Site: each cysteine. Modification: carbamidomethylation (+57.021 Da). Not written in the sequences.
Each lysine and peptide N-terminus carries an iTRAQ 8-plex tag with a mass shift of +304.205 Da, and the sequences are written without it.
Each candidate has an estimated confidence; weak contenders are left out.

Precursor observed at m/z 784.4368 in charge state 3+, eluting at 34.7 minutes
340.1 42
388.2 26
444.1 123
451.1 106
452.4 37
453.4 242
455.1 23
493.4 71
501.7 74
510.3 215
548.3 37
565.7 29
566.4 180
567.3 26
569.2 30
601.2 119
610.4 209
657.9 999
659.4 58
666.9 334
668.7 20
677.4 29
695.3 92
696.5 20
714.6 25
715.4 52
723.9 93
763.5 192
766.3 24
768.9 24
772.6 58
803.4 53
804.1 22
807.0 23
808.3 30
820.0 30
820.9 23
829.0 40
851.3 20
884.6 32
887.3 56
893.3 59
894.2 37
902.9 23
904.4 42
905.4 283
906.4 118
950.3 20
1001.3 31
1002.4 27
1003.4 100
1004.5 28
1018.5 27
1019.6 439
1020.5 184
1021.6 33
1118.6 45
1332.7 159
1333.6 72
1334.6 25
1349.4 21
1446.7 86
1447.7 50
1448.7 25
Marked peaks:
y1 +K 451.1
y2 +D 566.4
y3 +E 695.3
y4 +L 808.3
y5 +P 905.4
y5²⁺ 453.4
y6 +N 1019.6
y6²⁺ 510.3
b5 803.4
b6 +T 904.4
b7 +V 1003.4
b8 +D 1118.6
b9²⁺ +T 610.4
b10 +I 1332.7
b10²⁺ 666.9
b11 +N 1446.7
b11²⁺ 723.9
b12²⁺ +P 772.6
b13²⁺ +L 829.0
y2-H2O 548.3
b9-H2O²⁺ 601.2
b10-H2O²⁺ 657.9
b12-H2O²⁺ 763.5
y2 iso1 567.3
y5 iso1 906.4
b7 iso1 1004.5
y6 iso1 1020.5
b10 iso1 1333.6
Best match: VNDGLTVDTINPLEDK
Confidence: 0.99
Modified residues: only the fixed ones | Monoisotopic mass: 2350.2841 Da | Precursor mass error: +1.9 ppm | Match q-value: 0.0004 | Protein match: GRIP domain-containing protein RUD3 (RUD3, Q12234)

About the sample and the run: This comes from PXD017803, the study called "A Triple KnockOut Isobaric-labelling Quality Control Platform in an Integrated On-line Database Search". Taxon: Saccharomyces cerevisiae. Protein cleavage by trypsin. Fragmentation by CID. MS2 resolution: low (0.5 m/z tolerance).